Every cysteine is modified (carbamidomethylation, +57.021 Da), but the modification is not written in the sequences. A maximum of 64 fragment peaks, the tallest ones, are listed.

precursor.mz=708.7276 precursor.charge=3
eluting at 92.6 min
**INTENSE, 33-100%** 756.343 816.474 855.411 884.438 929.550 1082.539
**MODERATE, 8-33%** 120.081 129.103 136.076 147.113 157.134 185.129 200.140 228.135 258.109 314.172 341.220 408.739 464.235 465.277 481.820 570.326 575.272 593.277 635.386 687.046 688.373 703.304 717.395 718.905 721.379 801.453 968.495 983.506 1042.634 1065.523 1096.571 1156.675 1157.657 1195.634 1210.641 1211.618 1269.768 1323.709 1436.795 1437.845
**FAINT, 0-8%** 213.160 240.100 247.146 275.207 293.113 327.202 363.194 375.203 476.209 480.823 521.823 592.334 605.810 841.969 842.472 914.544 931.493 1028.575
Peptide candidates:
* KLAEQFVLLNLVYETTDK: 99%
Elemental formula: C98H158N22O30
Matched intensity: 72%
Cleavages seen: 13 of 17
Order not fixed by the main ion series: K1-E4, T16-D17
Annotation:
  756.343 y6
  855.411 y7
  929.550 b8
  816.474 b7
  1082.539 y9
  717.395 b6
  1156.675 b10
  1042.634 b9
  157.134 internal-LA-CO
  185.129 internal-LA
  228.135 internal-LN
  968.495 y8
  120.081 immonium F
  341.220 internal-LLN
  129.103 y1-H2O
  593.277 y5
  635.386 b11++
  464.235 y4
  136.076 immonium Y
  575.272 y5-H2O
  200.140 internal-LN-CO
  258.109 internal-EQ
  1195.634 y10
  408.739 b7++
  570.326 b5
  1269.768 b11
  314.172 internal-LAE
  1065.523 y9-NH3
  465.277 b8++
  147.113 y1
  842.472 y14++ isotope
  240.100 internal-EQ-H2O
  375.203 internal-QFV
  293.113 internal-YE
  327.202 internal-NLV
  363.194 y3
  841.969 y14++
  247.146 internal-FV
  521.823 b9++
  213.160 internal-VL

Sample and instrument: This sample is of Homo sapiens origin. The fragmentation method was HCD.